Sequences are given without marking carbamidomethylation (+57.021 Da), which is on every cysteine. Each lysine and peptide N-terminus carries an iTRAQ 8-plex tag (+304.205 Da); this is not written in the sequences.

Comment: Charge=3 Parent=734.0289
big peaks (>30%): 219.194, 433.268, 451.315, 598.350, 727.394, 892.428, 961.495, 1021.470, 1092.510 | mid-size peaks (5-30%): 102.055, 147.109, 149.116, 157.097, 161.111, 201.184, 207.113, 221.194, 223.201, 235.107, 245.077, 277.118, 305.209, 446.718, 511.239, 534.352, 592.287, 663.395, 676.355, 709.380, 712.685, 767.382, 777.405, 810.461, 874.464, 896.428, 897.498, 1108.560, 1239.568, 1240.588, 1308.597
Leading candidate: QGGETDEAFSFEM[+15.9949]K (prob. 0.99)
Mods: oxidation on M13
Chemical formula: C81[13C]14H146N22[15N]2O33S
Calculated mass: 2199.0615 Da
Precursor error: +1.5 ppm
Explained intensity: 77%
Cleavages seen: 11 of 13
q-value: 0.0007
Observed mass: 2199.065 Da
Ion assignments: 102.055 = imm(E) | 207.113 = FS-CO internal | 235.107 = FS internal | 245.077 = DE internal | 277.118 = FE internal | 305.209 = tag ion | 433.268 = b1 | 451.315 = y1 | 534.352 = y2-CH4SO | 598.350 = y2 | 663.395 = y3-CH4SO | 676.355 = b4 | 709.380 = y3-H2O | 727.394 = y3 | 777.405 = b5 | 810.461 = y4-CH4SO | 874.464 = y4 | 892.428 = b6 | 897.498 = y5-CH4SO | 961.495 = y5 | 1021.470 = b7 | 1092.510 = b8 | 1108.560 = y6 | 1239.568 = b9 | 1308.597 = b10-H2O

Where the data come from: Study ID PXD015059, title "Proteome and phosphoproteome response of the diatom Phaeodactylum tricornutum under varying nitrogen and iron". The sample material stems from Phaeodactylum tricornutum. The sample: material: cells. The digest was prepared with trypsin. MS used: LTQ Orbitrap Velos.